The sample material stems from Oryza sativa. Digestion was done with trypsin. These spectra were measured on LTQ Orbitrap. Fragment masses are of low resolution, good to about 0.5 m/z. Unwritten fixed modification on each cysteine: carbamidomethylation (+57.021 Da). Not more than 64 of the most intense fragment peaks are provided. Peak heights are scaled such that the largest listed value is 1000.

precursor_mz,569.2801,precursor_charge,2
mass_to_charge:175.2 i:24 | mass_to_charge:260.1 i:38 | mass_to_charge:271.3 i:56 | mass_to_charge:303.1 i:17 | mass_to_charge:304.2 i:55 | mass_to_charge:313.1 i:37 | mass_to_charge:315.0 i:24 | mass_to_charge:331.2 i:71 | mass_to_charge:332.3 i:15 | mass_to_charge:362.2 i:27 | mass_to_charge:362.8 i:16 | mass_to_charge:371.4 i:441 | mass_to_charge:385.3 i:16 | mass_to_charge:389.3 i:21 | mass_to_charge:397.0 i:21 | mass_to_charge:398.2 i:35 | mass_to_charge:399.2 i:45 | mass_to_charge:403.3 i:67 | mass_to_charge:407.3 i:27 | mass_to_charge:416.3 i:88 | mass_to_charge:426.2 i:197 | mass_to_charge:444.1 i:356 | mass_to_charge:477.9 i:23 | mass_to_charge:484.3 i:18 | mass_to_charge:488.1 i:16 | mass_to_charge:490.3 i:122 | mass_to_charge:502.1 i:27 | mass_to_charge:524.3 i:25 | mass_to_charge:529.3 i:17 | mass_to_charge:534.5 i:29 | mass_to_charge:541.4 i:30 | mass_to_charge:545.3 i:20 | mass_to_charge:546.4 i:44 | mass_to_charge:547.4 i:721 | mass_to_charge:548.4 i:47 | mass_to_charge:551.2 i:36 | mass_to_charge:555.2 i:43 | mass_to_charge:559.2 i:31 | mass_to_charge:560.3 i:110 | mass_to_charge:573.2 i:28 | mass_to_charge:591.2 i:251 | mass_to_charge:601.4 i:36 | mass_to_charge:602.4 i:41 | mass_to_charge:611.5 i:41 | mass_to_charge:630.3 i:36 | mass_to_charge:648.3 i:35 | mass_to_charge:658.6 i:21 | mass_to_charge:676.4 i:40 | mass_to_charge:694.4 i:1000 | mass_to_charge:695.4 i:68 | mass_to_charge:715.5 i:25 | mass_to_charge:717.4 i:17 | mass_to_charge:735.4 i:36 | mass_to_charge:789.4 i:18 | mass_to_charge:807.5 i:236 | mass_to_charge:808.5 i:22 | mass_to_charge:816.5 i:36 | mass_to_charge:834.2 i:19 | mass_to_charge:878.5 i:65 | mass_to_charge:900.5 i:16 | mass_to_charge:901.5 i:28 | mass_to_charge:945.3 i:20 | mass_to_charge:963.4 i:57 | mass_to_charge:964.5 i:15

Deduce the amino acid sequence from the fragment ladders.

With m/z 569.2801 and charge 2+, the precursor has a neutral mass of 1136.546 Da.

y series, C-terminal residue first, counted from water plus a proton (19.018):
y1 175.2: +156.2 = R
y2 304.2: +129.0 = E
y3 403.3: +99.1 = V
y4 490.3: +87.0 = S
y5 547.4: +57.1 = G
y6 694.4: +147.0 = F
y7 807.5: +113.1 = L/I
y8 878.5: +71.0 = A
From the final y ion to the full peptide (MH+): 259.1 = a mass that would fit C(+57.02) + V, or K/Q + M

b ladder, starting at 1.007 for a proton, read from the N-terminus:
b ion 260.1: +259.1 = a mass that would fit C(+57.02) + V, or K/Q + M
b ion 331.2: +71.1 = A
b ion 444.1: +112.9 = L/I
b ion 591.2: +147.1 = F
b ion 648.3: +57.1 = G
b ion 735.4: +87.1 = S
Last b ion to MH+ minus water: 384.1 = a gap, left open

Together the steps give [259.1 Da]ALFGSVER, with each open stretch written as its mass. Leu and Ile weigh the same, so both are written L.

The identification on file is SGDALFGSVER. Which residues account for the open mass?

259.1 Da is SGD, whose residues add up to 259.080.
Its calculated mass is 1136.546 Da, and the precursor gives 1136.546.

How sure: 0.99
Interpreted peaks: {"694.4": "y6+", "547.4": "y5+", "444.1": "b5+", "591.2": "b6+", "807.5": "y7+", "426.2": "b5-H2O+", "490.3": "y4+", "560.3": "precursor-H2O++", "416.3": "a5+", "331.2": "b4+", "695.4": "y6+ iso1", "403.3": "y3+", "878.5": "y8+", "304.2": "y2+", "548.4": "y5+ iso1", "676.4": "y6-H2O+", "260.1": "b3+", "313.1": "b4-H2O+", "816.5": "b9-H2O+", "735.4": "b8+", "630.3": "b7-H2O+", "648.3": "b7+", "573.2": "b6-H2O+", "175.2": "y1+", "808.5": "y7+ iso1", "529.3": "y5-H2O+", "717.4": "b8-H2O+"}